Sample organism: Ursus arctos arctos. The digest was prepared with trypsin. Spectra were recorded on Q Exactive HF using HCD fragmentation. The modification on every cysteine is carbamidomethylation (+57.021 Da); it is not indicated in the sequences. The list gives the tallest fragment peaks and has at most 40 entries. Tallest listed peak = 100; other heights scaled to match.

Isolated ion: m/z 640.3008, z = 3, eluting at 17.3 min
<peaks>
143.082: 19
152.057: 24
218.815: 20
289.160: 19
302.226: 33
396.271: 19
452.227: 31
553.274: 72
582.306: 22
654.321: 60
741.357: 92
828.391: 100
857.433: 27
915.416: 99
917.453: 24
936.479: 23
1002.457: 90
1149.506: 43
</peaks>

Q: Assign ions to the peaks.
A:
- y2 +NR, 289.160
- y3 +Y, 452.227
- y4 +T, 553.274
- y5 +T, 654.321
- y6 +S, 741.357
- y7 +S, 828.391
- y8 +S, 915.416
- y9 +S, 1002.457
- y10 +F, 1149.506
- b8, 917.453

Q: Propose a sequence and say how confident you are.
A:
1. TSTHSKQFSSSSTTYNR 0.99

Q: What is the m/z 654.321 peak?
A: That peak, m/z 654.321, is y5: the last 5 residues (TTYNR), charge 1+.